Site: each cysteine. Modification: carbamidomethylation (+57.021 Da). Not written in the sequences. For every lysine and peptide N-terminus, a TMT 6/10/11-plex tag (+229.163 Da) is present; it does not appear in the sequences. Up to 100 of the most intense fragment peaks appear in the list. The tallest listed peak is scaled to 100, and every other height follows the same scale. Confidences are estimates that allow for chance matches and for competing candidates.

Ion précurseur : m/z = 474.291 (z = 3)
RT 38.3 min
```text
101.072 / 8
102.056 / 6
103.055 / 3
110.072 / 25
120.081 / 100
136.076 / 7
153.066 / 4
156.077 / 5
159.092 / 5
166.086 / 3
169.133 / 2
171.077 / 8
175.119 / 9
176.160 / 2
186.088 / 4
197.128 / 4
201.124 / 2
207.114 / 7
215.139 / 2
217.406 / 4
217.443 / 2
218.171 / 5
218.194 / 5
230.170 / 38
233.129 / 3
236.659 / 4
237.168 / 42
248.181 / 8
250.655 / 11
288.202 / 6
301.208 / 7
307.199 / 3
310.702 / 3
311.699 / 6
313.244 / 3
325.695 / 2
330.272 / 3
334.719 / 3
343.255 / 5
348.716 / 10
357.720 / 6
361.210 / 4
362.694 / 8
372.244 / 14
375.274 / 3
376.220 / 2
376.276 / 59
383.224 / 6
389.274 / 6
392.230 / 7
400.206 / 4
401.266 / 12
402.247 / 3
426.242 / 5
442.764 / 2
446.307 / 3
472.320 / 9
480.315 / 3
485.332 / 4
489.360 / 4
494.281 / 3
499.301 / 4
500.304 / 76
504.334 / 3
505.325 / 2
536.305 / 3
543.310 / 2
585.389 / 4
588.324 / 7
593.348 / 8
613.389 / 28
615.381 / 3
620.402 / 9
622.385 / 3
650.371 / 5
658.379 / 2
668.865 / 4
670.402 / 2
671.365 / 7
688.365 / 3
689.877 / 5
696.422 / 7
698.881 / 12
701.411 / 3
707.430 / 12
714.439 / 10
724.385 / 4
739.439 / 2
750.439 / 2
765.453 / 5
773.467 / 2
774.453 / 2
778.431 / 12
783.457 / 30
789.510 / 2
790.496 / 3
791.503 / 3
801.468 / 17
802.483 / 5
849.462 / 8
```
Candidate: AAQLTSFPK
Confidence: 0.99
PTMs: only the fixed ones | Elemental formula: C60[13C]8H111N13[15N]2O17 | Intensity explained: 54% | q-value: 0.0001 | Stretches of unproven order: none
Annotated peaks: y1 +K = 376.276 | y2(2+) +P = 237.168 | y3 +F = 620.402 | y3(2+) = 310.702 | y4 +S = 707.430 | b1 +A = 301.208 | b2 +A = 372.244 | b3 +Q = 500.304 | b4 +L = 613.389 | b5 +T = 714.439 | b6 +S = 801.468 | b5-H2O = 696.422 | b6-H2O = 783.457 | a4 = 585.389 | a6 = 773.467 | internal LT-H2O = 197.128 | internal LT = 215.139 | imm Q = 101.072 | imm F = 120.081 | intact tag = 230.170

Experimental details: Sample from Rattus norvegicus. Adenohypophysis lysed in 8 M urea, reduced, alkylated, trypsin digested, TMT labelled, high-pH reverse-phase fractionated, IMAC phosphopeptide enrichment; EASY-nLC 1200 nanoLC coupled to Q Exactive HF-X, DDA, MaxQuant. The sample: material: adenohypophysis; multiplexed conditions: negative control and GnRH (gonadorelin) treated. The digestion used trypsin. Fragmentation by HCD.